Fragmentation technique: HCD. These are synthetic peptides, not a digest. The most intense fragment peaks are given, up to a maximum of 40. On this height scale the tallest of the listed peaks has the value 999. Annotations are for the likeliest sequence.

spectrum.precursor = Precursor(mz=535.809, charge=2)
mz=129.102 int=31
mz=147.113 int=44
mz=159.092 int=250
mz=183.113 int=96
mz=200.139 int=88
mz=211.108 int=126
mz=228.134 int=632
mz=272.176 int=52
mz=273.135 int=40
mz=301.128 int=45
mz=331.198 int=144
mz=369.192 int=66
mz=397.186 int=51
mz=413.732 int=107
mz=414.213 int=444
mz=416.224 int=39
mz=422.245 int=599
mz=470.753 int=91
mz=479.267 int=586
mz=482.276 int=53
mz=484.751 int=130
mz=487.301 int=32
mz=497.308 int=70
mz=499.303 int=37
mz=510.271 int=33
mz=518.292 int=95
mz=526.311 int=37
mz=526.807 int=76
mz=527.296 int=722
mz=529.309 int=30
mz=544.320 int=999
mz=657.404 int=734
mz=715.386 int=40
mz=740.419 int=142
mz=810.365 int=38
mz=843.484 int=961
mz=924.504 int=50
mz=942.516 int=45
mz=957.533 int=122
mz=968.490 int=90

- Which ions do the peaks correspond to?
  147.113 y1+, 331.198 y3+, 487.301 y4+, 544.320 y5+, 657.404 y6+, 843.484 y7+, 422.245 y7++, 957.533 y8+, 479.267 y8++, 228.134 b2+, 414.213 b3+, 527.296 b4+, 740.419 b6+, 924.504 b8+, 129.102 y1-H2O+, 526.311 y5-H2O+, 413.732 y7-NH3++, 470.753 y8-NH3++, 211.108 b2-NH3+, 397.186 b3-NH3+, 510.271 b4-NH3+, 200.139 a2+, 499.303 a4+, 526.807 prec-H2O++, 273.135 NW-CO internal, 301.128 NW internal, 159.092 imm. W

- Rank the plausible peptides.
  LNWLGRPSK
Confidence: secure

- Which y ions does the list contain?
  y1, y3, y4, y5, y6, y7 and y8.

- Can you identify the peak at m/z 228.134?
  You are looking at b2+ at m/z 228.134, which corresponds to the first 2 residues (LN), charge 1+.

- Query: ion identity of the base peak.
  The m/z 544.320 peak is y5+, meaning the last 5 residues (GRPSK), charge 1+.